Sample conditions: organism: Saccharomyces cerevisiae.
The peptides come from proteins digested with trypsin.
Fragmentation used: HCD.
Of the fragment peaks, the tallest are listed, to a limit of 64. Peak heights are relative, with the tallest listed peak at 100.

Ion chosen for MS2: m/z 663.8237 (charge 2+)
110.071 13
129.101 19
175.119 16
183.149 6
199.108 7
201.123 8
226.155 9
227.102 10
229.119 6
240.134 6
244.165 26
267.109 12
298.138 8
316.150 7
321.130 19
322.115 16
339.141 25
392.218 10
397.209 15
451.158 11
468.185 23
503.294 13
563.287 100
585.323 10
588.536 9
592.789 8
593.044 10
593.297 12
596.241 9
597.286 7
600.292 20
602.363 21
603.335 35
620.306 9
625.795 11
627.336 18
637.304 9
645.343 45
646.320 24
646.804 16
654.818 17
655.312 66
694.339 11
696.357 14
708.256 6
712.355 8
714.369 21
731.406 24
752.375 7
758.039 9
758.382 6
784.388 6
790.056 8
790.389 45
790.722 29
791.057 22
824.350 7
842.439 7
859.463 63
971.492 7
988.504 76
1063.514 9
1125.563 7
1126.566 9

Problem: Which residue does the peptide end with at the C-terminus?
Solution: The residue is arginine (R).

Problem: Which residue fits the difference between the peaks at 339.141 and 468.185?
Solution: Here the gap is 129.044, a match for glutamate (E) with its residue mass of 129.043.

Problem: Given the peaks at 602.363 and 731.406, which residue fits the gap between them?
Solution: Spacing 129.043 -> glutamate (E), residue mass 129.043.

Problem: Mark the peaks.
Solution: {"175.119": "y1+", "503.294": "y4+", "602.363": "y5+", "731.406": "y6+", "859.463": "y7+", "988.504": "y8+", "1125.563": "y9+", "563.287": "y9++", "620.306": "y10++", "339.141": "b3+", "468.185": "b4+", "596.241": "b5+", "824.350": "b7+", "842.439": "y7-NH3+", "321.130": "b3-H2O+", "322.115": "b3-NH3+", "451.158": "b4-NH3+", "708.256": "b6-NH3+", "654.818": "precursor-H2O++", "655.312": "precursor-NH3++", "201.123": "internal-EV-CO", "229.119": "internal-EV", "267.109": "internal-HE", "110.071": "imm(H)", "1126.566": "y9+ isotope"}

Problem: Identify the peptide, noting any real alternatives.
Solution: SNHEQEVNTLR
Confidence: very strong, 99%
Other possibilities: none close

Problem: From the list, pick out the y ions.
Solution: y1, y4, y5, y6, y7, y8, y9 and y10.